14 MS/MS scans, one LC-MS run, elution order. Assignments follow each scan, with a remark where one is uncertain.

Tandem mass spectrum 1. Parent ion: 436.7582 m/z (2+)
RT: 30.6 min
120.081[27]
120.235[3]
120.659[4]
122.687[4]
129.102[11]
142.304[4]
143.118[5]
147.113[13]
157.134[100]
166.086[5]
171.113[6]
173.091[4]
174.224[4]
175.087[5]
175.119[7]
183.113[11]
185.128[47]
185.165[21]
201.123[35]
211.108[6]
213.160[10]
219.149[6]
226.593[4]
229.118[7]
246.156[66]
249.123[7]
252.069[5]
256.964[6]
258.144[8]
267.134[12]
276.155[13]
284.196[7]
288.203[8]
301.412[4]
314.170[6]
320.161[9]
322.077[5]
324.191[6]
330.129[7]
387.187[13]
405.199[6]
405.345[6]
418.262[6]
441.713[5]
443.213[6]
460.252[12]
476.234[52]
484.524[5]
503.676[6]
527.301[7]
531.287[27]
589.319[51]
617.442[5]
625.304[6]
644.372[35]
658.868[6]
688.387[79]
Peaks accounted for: 147.113: y1, 276.155: y2, 405.199: y3, 476.234: y4, 589.319: y5, 688.387: y6, 185.128: b2, 284.196: b3, 129.102: y1-H2O, 258.144: y2-H2O, 387.187: y3-H2O, 157.134: a2, 185.165: LV-CO internal, 213.160: LV internal, 314.170: LAE internal, 330.129: AEE internal, 443.213: LAEE internal
Best candidate: ALVLAEEK
Posterior probability: 0.99

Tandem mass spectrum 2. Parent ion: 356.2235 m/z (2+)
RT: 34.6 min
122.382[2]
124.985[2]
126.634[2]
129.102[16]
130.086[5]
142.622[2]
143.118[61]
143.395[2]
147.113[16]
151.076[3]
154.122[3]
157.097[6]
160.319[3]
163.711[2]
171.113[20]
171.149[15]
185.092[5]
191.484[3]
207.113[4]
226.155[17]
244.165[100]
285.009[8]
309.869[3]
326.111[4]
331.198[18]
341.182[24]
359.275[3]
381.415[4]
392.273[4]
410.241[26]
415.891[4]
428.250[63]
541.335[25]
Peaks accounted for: 147.113: y1, 244.165: y2, 331.198: y3, 428.250: y4, 541.335: y5, 171.113: b2, 129.102: y1-H2O, 130.086: y1-NH3, 226.155: y2-H2O, 410.241: y4-H2O, 143.118: a2, 157.097: PS-CO internal, 185.092: PS internal
Best candidate: GLIPSPK
Posterior probability: 0.99

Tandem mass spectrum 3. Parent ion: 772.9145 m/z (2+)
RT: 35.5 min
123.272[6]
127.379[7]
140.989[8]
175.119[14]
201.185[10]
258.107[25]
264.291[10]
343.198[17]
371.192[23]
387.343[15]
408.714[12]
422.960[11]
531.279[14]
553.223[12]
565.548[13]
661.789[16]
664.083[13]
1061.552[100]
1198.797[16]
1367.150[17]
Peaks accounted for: 175.119: y1, 1061.552: y10, 531.279: y10²⁺, 258.107: b3, 371.192: b4, 343.198: a4
Best candidate: AEGIIPAPEANHAVR
Posterior probability: 0.90

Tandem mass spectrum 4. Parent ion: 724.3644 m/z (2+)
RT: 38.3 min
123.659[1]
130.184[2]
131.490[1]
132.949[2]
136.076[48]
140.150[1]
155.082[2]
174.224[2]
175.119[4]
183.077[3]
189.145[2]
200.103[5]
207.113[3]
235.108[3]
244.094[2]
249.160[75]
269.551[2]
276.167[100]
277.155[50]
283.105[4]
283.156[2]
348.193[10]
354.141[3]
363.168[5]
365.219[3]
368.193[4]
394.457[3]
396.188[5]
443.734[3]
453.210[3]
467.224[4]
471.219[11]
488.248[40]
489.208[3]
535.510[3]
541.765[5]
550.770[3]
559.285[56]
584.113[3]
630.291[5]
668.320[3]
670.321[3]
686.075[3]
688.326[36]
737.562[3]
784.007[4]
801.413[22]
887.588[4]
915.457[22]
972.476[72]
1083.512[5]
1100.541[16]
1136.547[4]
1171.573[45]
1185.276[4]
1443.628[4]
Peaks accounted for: 175.119: y1, 276.167: y2, 488.248: y4, 559.285: y5, 688.326: y6, 801.413: y7, 915.457: y8, 972.476: y9, 1100.541: y10, 550.770: y10²⁺, 1171.573: y11, 277.155: b2, 348.193: b3, 471.219: y4-NH3, 670.321: y6-H2O, 1083.512: y10-NH3, 541.765: y10-H2O²⁺, 630.291: b6-NH3, 249.160: a2, 200.103: AQ internal, 207.113: YA-CO internal, 235.108: YA internal, 363.168: YAQ internal, 136.076: immonium Y
Best candidate: IYAQGNLEAPDTR
Posterior probability: 0.99

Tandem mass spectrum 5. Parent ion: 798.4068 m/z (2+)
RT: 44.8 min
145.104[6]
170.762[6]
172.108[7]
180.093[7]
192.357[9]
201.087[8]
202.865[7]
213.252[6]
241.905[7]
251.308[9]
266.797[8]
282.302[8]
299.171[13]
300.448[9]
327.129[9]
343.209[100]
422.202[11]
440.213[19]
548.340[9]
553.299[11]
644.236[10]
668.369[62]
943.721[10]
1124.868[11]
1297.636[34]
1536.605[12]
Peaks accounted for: 343.209: y3, 668.369: y6, 1297.636: y12, 299.171: b3, 553.299: y5-H2O, 172.108: a2, 201.087: AE internal
Best candidate: QAVAEQSDVPLDPAR
Posterior probability: 0.60
Close rivals: other, 0.40

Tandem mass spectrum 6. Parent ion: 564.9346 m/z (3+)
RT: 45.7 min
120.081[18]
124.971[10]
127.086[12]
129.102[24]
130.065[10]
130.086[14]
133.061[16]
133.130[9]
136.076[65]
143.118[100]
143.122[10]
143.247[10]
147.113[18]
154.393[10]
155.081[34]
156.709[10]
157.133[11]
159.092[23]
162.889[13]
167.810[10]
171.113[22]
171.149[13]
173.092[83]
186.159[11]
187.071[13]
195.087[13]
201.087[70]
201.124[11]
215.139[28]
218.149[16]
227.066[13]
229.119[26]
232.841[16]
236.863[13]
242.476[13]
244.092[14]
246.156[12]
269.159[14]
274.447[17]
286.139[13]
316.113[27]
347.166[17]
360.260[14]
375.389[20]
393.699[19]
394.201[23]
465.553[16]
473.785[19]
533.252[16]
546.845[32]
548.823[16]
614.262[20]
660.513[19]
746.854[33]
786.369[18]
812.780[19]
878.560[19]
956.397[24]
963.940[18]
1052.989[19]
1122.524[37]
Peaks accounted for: 147.113: y1, 218.149: y2, 786.369: y6, 533.252: y9²⁺, 1122.524: y10, 746.854: y14²⁺, 201.087: b2, 316.113: b3, 129.102: y1-H2O, 130.086: y1-NH3, 201.124: y2-NH3, 173.092: a2, 120.081: immonium F, 136.076: immonium Y
Best candidate: AEDALAGHAAEFEYAK
Posterior probability: 0.90

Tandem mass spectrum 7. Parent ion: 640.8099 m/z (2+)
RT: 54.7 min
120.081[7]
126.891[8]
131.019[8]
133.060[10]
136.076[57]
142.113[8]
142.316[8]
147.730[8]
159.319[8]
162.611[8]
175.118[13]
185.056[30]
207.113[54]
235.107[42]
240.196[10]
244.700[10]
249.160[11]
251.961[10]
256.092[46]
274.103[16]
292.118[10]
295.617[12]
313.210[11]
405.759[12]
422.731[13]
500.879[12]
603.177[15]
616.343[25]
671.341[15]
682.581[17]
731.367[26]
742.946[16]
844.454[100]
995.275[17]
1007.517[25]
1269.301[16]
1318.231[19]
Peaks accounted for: 175.118: y1, 616.343: y5, 731.367: y6, 844.454: y7, 422.731: y7²⁺, 1007.517: y8, 274.103: b3, 185.056: b2-H2O, 256.092: b3-H2O, 207.113: AY-CO internal, 235.107: AY internal, 136.076: immonium Y
Best candidate: DSAYLDNDVIR
Posterior probability: 0.99

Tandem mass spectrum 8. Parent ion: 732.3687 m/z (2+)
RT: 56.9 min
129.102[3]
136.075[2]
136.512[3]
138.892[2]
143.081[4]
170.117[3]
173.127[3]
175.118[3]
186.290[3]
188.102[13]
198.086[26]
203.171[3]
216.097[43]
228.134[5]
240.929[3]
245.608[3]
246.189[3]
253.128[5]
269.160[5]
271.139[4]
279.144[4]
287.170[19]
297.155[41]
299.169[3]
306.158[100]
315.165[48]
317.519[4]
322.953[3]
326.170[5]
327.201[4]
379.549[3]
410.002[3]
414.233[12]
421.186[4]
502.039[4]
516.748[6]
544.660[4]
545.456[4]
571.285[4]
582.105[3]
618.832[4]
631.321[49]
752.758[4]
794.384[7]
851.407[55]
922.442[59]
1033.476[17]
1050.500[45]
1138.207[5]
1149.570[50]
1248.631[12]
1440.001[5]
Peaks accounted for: 175.118: y1, 306.158: y2, 421.186: y3, 631.321: y5, 794.384: y6, 851.407: y7, 922.442: y8, 1050.500: y9, 1149.570: y10, 1248.631: y11, 216.097: b2, 315.165: b3, 414.233: b4, 1033.476: y9-NH3, 516.748: y9-H2O²⁺, 198.086: b2-H2O, 297.155: b3-H2O, 188.102: a2, 287.170: a3, 228.134: VQ internal, 299.169: VQA internal, 326.170: PLD internal, 327.201: VVQ internal, 136.075: immonium Y
Best candidate: NTVVQAGYPLDMR
Posterior probability: 0.99

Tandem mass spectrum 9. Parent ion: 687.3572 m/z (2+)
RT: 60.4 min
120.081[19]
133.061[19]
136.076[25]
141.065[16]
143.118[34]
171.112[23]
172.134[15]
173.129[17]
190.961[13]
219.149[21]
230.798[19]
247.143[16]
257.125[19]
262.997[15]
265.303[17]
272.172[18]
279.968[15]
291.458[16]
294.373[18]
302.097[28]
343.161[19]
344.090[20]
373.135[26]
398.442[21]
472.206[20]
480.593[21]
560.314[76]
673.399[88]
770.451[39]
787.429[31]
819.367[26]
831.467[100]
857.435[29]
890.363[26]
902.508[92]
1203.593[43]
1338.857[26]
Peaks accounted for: 560.314: y6, 673.399: y7, 831.467: y9, 902.508: y10, 1203.593: y13, 171.112: b2, 472.206: b5, 143.118: a2, 302.097: DDA internal, 373.135: DDAA internal
Best candidate: AVDDAASAISGLAGR
Posterior probability: 0.90

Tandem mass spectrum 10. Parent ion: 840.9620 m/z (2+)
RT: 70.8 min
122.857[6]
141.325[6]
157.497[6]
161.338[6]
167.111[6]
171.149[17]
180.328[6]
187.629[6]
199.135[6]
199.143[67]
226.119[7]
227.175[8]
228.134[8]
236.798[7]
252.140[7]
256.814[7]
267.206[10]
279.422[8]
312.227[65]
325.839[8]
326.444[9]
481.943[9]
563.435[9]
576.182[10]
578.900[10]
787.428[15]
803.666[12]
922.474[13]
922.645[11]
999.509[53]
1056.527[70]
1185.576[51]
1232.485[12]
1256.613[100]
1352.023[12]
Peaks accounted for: 787.428: y7, 999.509: y9, 1056.527: y10, 1185.576: y11, 1256.613: y12, 199.143: b2, 312.227: b3, 171.149: a2, 227.175: LI internal
Best candidate: VVLIAEGPDAEEVIAR
Posterior probability: 0.90

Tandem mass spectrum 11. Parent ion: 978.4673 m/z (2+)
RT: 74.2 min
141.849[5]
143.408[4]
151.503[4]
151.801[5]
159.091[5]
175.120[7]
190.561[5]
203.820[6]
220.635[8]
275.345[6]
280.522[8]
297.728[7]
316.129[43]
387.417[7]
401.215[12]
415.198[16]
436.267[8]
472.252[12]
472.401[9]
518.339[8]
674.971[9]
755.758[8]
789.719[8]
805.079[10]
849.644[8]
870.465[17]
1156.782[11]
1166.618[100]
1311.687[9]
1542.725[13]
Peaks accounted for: 175.120: y1, 401.215: y3, 472.252: y4, 870.465: y8, 1166.618: y11, 316.129: b2, 415.198: b3, 159.091: immonium W
Best candidate: WEVMEDPQAGVLEAPER
Posterior probability: 0.90

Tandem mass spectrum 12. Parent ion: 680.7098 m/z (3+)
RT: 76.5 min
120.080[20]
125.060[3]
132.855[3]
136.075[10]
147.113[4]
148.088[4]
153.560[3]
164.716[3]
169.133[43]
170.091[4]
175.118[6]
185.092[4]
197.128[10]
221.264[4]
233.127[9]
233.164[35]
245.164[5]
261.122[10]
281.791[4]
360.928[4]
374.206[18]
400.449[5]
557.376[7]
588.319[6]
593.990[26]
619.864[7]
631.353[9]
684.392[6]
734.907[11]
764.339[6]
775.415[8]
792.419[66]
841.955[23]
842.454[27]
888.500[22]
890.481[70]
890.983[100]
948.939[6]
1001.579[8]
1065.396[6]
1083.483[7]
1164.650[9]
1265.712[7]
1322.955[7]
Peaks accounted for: 175.118: y1, 557.376: y5, 619.864: y11²⁺, 684.392: y12²⁺, 734.907: y13²⁺, 792.419: y14²⁺, 841.955: y15²⁺, 890.481: y16²⁺, 593.990: y16³⁺, 233.164: a2, 120.080: immonium F, 842.454: y15²⁺ iso1, 890.983: y16²⁺ iso1
Best candidate: FIPVDTEAIRPEDVVLAR
Posterior probability: 0.90

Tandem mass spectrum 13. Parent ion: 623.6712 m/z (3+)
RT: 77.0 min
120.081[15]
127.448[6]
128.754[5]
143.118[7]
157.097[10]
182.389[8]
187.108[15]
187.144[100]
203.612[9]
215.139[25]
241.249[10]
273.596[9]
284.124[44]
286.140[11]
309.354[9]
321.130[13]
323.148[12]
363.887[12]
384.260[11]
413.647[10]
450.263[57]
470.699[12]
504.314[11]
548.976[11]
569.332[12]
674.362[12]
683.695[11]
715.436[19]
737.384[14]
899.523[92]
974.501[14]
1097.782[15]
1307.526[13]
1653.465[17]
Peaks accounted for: 715.436: y7, 899.523: y9, 450.263: y9²⁺, 215.139: b2, 737.384: b8-H2O, 187.144: a2, 284.124: PAD internal, 286.140: ADV internal
Best candidate: TIGTPADVAGSPSGLADLVK
Posterior probability: 0.60
Close rivals: other, 0.40

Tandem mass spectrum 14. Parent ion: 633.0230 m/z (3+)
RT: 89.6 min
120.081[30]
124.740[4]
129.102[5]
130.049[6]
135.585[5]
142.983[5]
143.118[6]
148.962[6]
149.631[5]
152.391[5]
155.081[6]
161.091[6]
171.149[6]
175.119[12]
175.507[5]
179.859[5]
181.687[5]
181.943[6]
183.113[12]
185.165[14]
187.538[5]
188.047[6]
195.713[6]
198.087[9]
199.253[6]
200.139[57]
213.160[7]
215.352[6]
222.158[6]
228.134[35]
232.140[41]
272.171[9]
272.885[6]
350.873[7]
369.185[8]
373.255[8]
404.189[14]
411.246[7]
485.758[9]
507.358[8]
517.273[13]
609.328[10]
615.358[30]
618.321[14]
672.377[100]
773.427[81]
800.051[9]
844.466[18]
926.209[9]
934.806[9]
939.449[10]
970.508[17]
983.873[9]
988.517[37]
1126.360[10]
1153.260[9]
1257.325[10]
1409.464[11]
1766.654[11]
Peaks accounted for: 175.119: y1, 373.255: y3, 615.358: y6, 672.377: y7, 773.427: y8, 844.466: y9, 988.517: y11, 228.134: b2, 970.508: y11-H2O, 485.758: y11-H2O²⁺, 609.328: b6-NH3, 200.139: a2, 185.165: VL-CO internal, 213.160: VL internal
Best candidate: NLEGVLLGLGSATGGNAVVR
Posterior probability: 0.90

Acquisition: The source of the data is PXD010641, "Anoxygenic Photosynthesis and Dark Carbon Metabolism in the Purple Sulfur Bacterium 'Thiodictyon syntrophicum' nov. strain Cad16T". The sample analysed here came from Candidatus Thiodictyon syntrophicum str. Cad16. Sample details: strain: Cad16T; genome: GCA_002813775.1; material: cells from in situ dialysis bag culture; medium: autotrophic Pfennig's medium II; setting: Lake Cadagno chemocline, in situ. Protein cleavage by trypsin. Acquired on Q Exactive with HCD.